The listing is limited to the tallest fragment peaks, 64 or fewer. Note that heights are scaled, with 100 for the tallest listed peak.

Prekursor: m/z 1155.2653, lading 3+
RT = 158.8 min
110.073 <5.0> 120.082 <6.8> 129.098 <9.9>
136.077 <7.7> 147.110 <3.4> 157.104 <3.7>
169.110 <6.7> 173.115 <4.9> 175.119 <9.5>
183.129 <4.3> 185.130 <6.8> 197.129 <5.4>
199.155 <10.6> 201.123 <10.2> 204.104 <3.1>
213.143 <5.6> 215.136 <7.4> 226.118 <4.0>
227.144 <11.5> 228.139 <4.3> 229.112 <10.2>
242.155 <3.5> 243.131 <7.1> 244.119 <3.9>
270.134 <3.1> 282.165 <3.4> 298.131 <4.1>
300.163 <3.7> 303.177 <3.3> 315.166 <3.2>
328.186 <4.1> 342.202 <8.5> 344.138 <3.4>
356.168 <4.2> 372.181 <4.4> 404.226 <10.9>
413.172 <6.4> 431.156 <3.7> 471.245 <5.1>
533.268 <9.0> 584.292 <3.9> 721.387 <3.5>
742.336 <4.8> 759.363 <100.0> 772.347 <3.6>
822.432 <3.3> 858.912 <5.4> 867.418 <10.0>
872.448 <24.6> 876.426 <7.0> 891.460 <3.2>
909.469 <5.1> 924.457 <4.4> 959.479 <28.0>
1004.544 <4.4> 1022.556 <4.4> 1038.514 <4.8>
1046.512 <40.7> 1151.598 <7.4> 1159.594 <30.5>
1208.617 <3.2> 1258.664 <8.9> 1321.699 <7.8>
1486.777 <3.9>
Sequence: EIEVLHTSLEGIDNNSLLDLVLSSLPEETQR
Confidence in the match: 99%
Also possible: none close
Modified residues: none
Molecular formula: C149H247N39O55
Monoisotopic mass: 3462.7730 Da
Mass error: +0.3 ppm
Matched intensity: 72%
Backbone bonds with an ion: 22 of 30
Protein match: MICOS complex subunit MIC60 (KY290_023443, A0ABQ7V7A1)
Order not shown by the fragments: E1-I2, L5-H6, D13-S16, D19-L20, P26-E27
Fragment annotation: y6 759.36, y9 1046.51, y10 1159.59, y8 959.48, y7 872.45, y3 404.23, SL internal 201.12, b16-H2O 2+ 867.42, y1 175.12, y4 533.27, y11 1258.66, IEV internal 342.20, b12 1321.70, b10 1151.60, a2 215.14, b2 243.13, b16 2+ 876.43, b4 471.25, b8 909.47, immonium H 110.07, y6-NH3 742.34, b19-NH3 2+ 1038.51, b17-NH3 2+ 924.46, b3 372.18, b9-H2O 1004.54, b9 1022.56, DLV internal 328.19, y13 1486.78, DNNS internal 431.16, b6 721.39, b7 822.43, y2 303.18, NSL internal 315.17, b8-H2O 891.46, b11 1208.62

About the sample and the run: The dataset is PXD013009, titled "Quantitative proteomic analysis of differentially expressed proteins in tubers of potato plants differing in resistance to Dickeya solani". Sample organism: Solanum tuberosum. The study compares tuber proteomes of potato cultivars and diploid Solanum hybrid clones that are highly resistant or susceptible to the soft-rot bacterium Dickeya solani. Tubers were wounded and inoculated with bacteria, mock-inoculated with water, or left intact, and sampled 8 hours later for label-free proteomics. Proteins were digested with trypsin. The instrument in this experiment was Q Exactive.